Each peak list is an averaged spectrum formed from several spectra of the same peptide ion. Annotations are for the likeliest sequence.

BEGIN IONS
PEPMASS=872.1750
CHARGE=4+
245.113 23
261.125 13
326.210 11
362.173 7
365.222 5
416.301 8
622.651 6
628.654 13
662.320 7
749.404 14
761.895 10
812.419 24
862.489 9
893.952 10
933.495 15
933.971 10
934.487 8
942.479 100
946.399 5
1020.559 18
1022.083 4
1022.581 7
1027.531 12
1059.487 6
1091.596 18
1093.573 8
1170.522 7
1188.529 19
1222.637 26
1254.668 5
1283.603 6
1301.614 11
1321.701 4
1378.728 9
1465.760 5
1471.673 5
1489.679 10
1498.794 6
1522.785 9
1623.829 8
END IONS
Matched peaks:
416.301: y3 +KLR
749.404: y6 +SMD
862.489: y7 +L
1020.559: y9 +SA
1091.596: y10 +A
1222.637: y11 +M
1321.701: y12 +V
1378.728: y13 +G
1465.760: y14 +S
1522.785: y15 +G
761.895: y15 2+
1623.829: y16 +T
812.419: y16 2+
893.952: y17 2+ +Y
942.479: y18 2+ +P
628.654: y18 3+
1027.531: y20 2+ +GL
946.399: b10
1059.487: b11 +L
1188.529: b12 +E
1301.614: b13 +L
1489.679: b15 +MG
933.971: y18-NH3 2+
1170.522: b12-H2O
1283.603: b13-H2O
1471.673: b15-H2O
261.125: int(PY)
362.173: int(PYT)
934.487: y18-NH3 2+ isotope
Peptide candidates:
1. GGEDGTLQGMLELMGLPYTGSGVMASALSMDKLR (99%)
PTMs: none
Bonds covered: 19 of 33
From protein: D-alanine--D-alanine ligase B (ddlB, P07862)
Protein's organism: Escherichia coli

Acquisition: Organism(s): Escherichia coli. The peptide ions were fragmented by HCD.